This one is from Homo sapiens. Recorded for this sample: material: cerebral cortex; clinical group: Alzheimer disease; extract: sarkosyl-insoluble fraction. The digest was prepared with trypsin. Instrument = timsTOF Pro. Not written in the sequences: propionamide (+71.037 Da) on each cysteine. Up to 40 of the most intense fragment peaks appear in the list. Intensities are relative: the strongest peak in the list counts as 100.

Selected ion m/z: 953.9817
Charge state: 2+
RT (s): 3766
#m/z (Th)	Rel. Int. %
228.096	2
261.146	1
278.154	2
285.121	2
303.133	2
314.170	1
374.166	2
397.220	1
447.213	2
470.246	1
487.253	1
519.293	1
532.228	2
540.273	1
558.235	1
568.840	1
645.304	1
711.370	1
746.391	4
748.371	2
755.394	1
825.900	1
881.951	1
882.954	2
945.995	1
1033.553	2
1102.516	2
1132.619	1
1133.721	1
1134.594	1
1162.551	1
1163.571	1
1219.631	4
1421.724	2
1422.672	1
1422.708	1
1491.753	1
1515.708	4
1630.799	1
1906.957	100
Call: SGTGIAAMSVMRPEQIMK
Probability correct: 90%
PTMs: none
Calculated mass: 1905.9475 Da
Error: +0.7 ppm
Share of listed intensity explained: 72%
Bonds covered: 7 of 17
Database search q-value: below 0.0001
Protein: V-type proton ATPase 16 kDa proteolipid subunit c (ATP6V0C, P27449)
Organism: Homo sapiens
Residues the ladder does not order: S1-G2, T3-G4, A7-R12, P13-E14, Q15-I16, M17-K18
Explained peaks:
228.096,b3-H2O+
278.154,y2+
285.121,b4-H2O+
303.133,b4+
487.253,b6+
519.293,y4+
540.273,b7-H2O+
746.391,y13++
881.951,y16++
1162.551,b12+
1491.753,y13+
1906.957,p+